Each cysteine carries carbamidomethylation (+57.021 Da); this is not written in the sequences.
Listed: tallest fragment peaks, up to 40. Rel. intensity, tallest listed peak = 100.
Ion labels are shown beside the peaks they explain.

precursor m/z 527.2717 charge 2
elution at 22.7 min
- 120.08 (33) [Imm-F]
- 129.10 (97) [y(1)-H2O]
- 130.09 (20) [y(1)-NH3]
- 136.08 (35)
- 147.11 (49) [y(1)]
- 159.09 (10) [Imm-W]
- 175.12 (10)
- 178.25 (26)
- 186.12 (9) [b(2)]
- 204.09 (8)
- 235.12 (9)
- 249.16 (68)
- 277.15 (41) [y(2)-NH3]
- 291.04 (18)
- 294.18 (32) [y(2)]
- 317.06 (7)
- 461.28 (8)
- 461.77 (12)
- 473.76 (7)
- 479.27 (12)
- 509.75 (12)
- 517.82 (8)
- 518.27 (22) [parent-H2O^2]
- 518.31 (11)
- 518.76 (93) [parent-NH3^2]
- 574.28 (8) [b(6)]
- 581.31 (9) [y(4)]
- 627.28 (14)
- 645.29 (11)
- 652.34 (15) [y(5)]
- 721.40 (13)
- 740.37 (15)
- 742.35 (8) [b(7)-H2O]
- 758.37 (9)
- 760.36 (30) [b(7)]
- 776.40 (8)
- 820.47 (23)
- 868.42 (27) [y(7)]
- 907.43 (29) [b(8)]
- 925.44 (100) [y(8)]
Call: KGSEATWFK (secure, 99%)
Mods: none; Calculated mass: 1052.5291 Da; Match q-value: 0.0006; Observed mass: 1052.529 Da

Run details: Sampled organism(s): Arabidopsis thaliana. Experimental condition: material: seedlings, MIK2-HA gel band; genotype: 35S::MIK2-HA overexpression; time: 2 weeks; medium: 1/2 MS plates; extract: anti-HA immunoprecipitation, in-gel trypsin digest. Proteolytic enzyme: trypsin. Acquisition details: instrument Orbitrap Fusion Lumos, fragmentation HCD.